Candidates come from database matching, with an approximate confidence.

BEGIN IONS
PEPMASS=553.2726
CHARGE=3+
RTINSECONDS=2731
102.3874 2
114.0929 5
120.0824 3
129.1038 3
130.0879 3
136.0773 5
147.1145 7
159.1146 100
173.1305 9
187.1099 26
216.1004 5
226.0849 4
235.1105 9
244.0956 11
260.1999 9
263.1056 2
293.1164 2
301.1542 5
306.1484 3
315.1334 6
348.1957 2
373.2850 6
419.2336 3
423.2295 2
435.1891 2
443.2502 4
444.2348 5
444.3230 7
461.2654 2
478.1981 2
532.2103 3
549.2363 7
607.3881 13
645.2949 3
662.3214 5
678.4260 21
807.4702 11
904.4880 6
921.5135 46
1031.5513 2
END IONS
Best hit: DFASAWTTDYKQPK
Assignment confidence: 50%
Could also be: none of these (50%)
Observed mass: 1656.796 Da
Fragment assignments: a2 at 235.1105, y1 at 147.1145, immonium Y at 136.0773, immonium F at 120.0824, y1-H2O at 129.1038, y1-NH3 at 130.0879, a3 at 306.1484, b2 at 263.1056

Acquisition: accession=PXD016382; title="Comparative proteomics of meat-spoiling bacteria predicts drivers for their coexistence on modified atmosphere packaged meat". Conditions of this sample: material: bacterial cells; medium: meat simulation medium; time: exponential growth phase. The proteins were cleaved with trypsin. Tandem mass spectra were obtained on Q Exactive HF-X by means of HCD fragmentation.